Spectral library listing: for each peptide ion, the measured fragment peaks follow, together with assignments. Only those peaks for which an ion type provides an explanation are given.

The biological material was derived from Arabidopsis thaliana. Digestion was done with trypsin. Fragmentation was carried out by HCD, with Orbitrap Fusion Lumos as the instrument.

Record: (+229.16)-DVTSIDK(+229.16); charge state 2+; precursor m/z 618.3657
230.1704	999	tag ion
345.1979	655	b1
376.2766	981	y1
416.2713	216	a2
444.2667	289	b2
491.3037	255	y2
517.3198	41	a3
527.3029	28	b3-H2O
545.3146	245	b3
604.3853	124	y3
609.3620	122	precursor-H2O++
614.3356	96	b4-H2O
632.3462	290	b4
691.4203	206	y4
717.4343	67	a5
727.4202	76	b5-H2O
745.4305	150	b5
792.4677	359	y5
860.4577	557	b6
891.5369	253	y6
Confidence: confident, 99%

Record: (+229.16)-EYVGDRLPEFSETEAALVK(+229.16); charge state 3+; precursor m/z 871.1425
120.0808	105	F immonium
136.0757	136	Y immonium
183.1491	225	internal LP-CO
211.1442	474	internal LP
230.1703	945	tag ion
331.2180	117	a1
359.2133	313	b1
376.2762	999	y1
475.2513	284	b6++
475.3446	395	y2
522.2759	165	b2
588.4294	312	y3
621.3453	162	b3
644.8424	158	b9++
645.3428	168	b9++ M+1
659.4667	305	y4
730.5037	229	y5
761.8929	86	b11++
793.3940	339	b5
826.4136	201	b12++
859.5470	70	y6
865.1387	136	precursor-H2O+++
876.9339	98	b13++
910.0135	288	y14++
932.4659	198	b6-NH3
941.4581	490	b14++
960.5948	176	y7
976.9766	376	b15++
1012.4962	477	b16++
1069.0375	266	b17++
1118.5670	128	b18++
1127.1036	150	y18++
1176.6592	104	y9
1549.8331	76	y12
Confidence: confident, 99%

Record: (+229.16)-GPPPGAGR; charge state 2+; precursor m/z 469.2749
112.0871	137	R-NH3 immonium
158.0926	372	y1-NH3
175.1192	573	y1
215.1142	169	y2-NH3
230.1705	999	tag ion
259.1974	213	a1
286.1517	73	y3-NH3
287.1922	963	b1
384.2451	431	b2
457.2523	157	y5
537.2803	117	y6-NH3
554.3046	177	y6
634.3334	76	y7-NH3
635.3743	150	b5
651.3577	219	y7
678.4133	102	a6
706.4081	81	b6
Confidence: confident, 99%